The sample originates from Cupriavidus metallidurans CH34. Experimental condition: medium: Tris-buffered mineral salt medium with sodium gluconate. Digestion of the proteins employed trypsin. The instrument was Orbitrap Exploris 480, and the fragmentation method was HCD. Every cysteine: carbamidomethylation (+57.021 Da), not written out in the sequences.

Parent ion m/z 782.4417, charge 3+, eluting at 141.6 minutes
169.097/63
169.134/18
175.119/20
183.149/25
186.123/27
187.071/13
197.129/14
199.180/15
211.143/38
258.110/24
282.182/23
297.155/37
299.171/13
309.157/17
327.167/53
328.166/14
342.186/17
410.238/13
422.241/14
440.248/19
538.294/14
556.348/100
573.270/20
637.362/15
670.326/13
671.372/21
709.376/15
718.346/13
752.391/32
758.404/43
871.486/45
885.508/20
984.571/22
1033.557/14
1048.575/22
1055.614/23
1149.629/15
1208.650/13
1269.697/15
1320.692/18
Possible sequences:
  SAPAIPLVNNVDVAIISDPAQIK (90%)
Formula: C105H177N27O33
Monoisotopic mass: 2344.3002 Da
Cleavages seen: 9 of 22
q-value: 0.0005
From protein: Malonyl CoA-acyl carrier protein transacylase (fabD, Q1LKM0)
Protein positions: 222-244
Species: Cupriavidus metallidurans
Measured neutral mass: 2344.303 Da
Termini: one end was not made by the enzyme
Order not fixed by the main ion series: S1-A4, P6-V11, D12-V13, P19-K23
Matched peaks: 282.182 internal PAI | 297.155 internal PAQ | 299.171 a4 | 309.157 b4-H2O | 327.167 b4 | 410.238 internal PAQI | 422.241 b5-H2O | 440.248 b5 | 538.294 internal PLVNN | 556.348 y5 | 637.362 internal PLVNNV | 671.372 y6 | 758.404 y7 | 871.486 y8 | 984.571 y9 | 1055.614 y10 | 1269.697 y12